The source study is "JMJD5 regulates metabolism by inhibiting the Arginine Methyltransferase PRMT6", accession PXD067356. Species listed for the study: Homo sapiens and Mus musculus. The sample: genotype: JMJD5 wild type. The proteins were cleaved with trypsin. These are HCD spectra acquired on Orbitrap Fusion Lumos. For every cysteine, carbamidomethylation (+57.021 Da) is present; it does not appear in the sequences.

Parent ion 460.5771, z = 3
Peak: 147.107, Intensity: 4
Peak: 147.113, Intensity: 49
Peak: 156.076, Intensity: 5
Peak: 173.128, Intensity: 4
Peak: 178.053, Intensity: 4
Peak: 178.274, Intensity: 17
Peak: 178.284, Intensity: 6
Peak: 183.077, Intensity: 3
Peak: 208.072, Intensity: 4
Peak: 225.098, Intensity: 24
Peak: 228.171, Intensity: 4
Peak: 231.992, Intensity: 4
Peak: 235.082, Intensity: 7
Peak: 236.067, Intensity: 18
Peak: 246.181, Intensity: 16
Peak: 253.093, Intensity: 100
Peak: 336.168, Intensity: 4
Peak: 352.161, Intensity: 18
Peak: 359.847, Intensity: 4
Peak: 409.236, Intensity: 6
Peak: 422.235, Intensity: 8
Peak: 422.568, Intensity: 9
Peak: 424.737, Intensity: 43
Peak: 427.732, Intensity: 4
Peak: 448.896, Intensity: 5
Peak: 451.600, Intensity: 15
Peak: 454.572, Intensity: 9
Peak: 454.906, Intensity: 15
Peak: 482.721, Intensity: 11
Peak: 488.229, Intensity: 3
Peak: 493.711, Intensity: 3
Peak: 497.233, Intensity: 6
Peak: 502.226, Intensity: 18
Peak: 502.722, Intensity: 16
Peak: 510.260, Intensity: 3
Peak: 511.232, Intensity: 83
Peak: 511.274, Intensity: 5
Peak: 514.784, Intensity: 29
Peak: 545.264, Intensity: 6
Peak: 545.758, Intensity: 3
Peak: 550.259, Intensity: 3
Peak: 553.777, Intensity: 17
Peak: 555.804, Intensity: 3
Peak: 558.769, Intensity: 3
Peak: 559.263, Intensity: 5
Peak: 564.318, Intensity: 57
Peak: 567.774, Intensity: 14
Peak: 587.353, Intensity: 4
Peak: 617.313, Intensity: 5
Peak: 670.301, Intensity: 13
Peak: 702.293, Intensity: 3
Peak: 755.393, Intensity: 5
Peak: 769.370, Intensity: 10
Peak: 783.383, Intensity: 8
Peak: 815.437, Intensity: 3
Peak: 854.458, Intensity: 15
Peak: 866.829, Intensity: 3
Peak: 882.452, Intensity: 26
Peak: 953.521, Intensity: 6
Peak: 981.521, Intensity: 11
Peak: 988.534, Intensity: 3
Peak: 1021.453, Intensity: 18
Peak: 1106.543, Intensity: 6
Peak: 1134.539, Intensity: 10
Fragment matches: 147.113 [y_1]; 246.181 [y_2]; 587.353 [y_6]; 815.437 [y_8]; 514.784 [y_10 2+]; 564.318 [y_11 2+]; 422.235 [y_12 3+]; 253.093 [b_2]; 352.161 [b_3]; 482.721 [b_9 2+]; 1021.453 [b_10]; 511.232 [b_10 2+]; 1134.539 [b_11]; 567.774 [b_11 2+]; 617.313 [b_12 2+]; 228.171 [y_2-H2O]; 555.804 [y_11-NH3 2+]; 235.082 [b_2-H2O]; 502.226 [b_10-H2O 2+]; 502.722 [b_10-NH3 2+]; 558.769 [b_11-H2O 2+]; 559.263 [b_11-NH3 2+]; 225.098 [a_2]; 1106.543 [a_11]; 454.572 [prec-H2O 3+]; 422.568 [y_12 3+ isotope]
Assignment: DHVGRNNGNGLVK 99%
Modifications: none; Calculated monoisotopic mass: 1378.7066 Da; Error: +2.1 ppm; Bond coverage: 9 of 12